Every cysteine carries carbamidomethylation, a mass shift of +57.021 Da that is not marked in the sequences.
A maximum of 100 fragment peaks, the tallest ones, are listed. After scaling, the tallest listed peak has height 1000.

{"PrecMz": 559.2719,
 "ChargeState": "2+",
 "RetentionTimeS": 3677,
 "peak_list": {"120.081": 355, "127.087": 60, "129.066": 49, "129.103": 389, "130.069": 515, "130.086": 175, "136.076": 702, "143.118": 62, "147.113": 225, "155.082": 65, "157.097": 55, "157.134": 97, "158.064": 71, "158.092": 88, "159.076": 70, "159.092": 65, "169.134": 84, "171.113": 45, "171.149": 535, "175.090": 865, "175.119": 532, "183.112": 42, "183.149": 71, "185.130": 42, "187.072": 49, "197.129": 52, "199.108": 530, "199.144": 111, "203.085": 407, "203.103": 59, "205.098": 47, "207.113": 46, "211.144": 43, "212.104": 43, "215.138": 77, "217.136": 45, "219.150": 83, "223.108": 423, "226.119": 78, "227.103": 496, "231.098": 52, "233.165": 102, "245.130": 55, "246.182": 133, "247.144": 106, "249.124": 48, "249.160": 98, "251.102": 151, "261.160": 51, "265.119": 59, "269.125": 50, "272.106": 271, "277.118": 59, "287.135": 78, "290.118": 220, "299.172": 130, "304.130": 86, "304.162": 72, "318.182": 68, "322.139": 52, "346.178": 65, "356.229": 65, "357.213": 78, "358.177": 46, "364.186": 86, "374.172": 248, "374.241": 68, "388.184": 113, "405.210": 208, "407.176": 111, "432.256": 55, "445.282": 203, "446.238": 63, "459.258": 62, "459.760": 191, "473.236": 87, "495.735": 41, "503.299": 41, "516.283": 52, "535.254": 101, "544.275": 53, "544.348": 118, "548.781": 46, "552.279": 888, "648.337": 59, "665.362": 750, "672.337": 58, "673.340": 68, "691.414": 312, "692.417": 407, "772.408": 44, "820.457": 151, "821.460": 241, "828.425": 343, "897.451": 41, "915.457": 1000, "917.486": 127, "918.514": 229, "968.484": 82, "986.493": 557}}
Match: MASYIFTER
Est. probability: 0.99
Chemical formula: C50H76N12O15S
Precursor mass error: +1.7 ppm
Precursor neutral mass: 1116.529 Da
Matched peaks:
  120.081 F immonium
  136.076 Y immonium
  158.092 y1-NH3
  159.076 int. AS
  175.090 a2
  175.119 y1
  203.085 b2
  203.103 int. TE-CO
  223.108 int. SY-CO
  231.098 int. TE
  233.165 int. IF-CO
  249.124 int. FT
  251.102 int. SY
  261.160 int. IF
  272.106 b3-H2O
  287.135 y2-NH3
  290.118 b3
  304.130 int. ASY-H2O
  304.162 y2
  322.139 int. ASY
  346.178 int. SYI-H2O
  364.186 int. SYI
  388.184 y3-NH3
  405.210 y3
  535.254 y4-NH3
  552.279 y4
  648.337 y5-NH3
  665.362 y5
  828.425 y6
  897.451 y7-H2O
  915.457 y7
  968.484 y8-H2O
  986.493 y8

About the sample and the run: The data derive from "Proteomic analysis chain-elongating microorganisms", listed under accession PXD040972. Recorded for this sample: organism: Clostridium kluyveri-dominated enrichment culture; material: cell pellet; medium: mineral medium. Digestion enzyme: trypsin. Instrument: Q Exactive, HCD.